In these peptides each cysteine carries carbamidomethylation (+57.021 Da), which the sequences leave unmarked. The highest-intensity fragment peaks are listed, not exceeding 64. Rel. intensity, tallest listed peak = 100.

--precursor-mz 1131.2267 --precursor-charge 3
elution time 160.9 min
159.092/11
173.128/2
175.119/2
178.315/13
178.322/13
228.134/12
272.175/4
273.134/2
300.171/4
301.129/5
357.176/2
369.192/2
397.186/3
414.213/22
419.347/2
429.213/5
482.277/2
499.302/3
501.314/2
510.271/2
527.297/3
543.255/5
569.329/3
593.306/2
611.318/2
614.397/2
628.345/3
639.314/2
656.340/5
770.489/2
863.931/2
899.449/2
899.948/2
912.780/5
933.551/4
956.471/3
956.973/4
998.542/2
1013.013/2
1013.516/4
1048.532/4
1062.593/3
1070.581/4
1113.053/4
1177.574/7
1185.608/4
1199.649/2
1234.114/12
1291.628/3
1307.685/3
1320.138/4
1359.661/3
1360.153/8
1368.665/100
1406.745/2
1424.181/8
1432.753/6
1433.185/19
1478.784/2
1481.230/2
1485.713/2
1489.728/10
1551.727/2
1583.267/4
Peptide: LNWLEPGDIEEALNAANAIGDDRLQQQGQGR
Assignment confidence: 99%
Chemical formula: C143H227N45O51 | Calculated monoisotopic mass: 3390.6553 Da | Precursor mass error: +0.9 ppm | Bond coverage: 17 of 30 | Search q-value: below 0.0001 | Residues whose order the peaks leave open: L1-N2, A16-D21, R23-G30
Interpreted peaks: 159.092 imm W | 175.119 y1 | 228.134 b2 | 272.175 internal WL-28 | 273.134 internal NW-28 | 300.171 internal WL | 301.129 internal NW | 357.176 internal AIGD | 397.186 b3-17 | 414.213 b3 | 429.213 internal WLE | 499.302 a4 | 510.271 b4-17 | 527.297 b4 | 543.255 internal NWLE | 593.306 y10(2+) | 628.345 a5 | 639.314 b5-17 | 656.340 b5 | 863.931 y16(2+) | 899.449 y17(2+) | 899.948 y17(2+) 13C | 956.471 y18(2+) | 956.973 y18(2+) 13C | 1013.013 y19(2+) | 1013.516 y19(2+) 13C | 1048.532 y20(2+) | 1070.581 y9 | 1113.053 y21(2+) | 1177.574 y22(2+) | 1185.608 y10 | 1234.114 y23(2+) | 1291.628 y24(2+) | 1320.138 y25(2+) | 1359.661 y26-18(2+) | 1360.153 y26-18(2+) 13C | 1368.665 y26(2+) | 1433.185 y27(2+) | 1489.728 y28(2+)

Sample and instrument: Recorded for this sample: organism: Homo sapiens; method: Orbitrap Fusion Lumos, trypsin digest, EThcD. The digest was prepared with trypsin. Precursors were fragmented using HCD.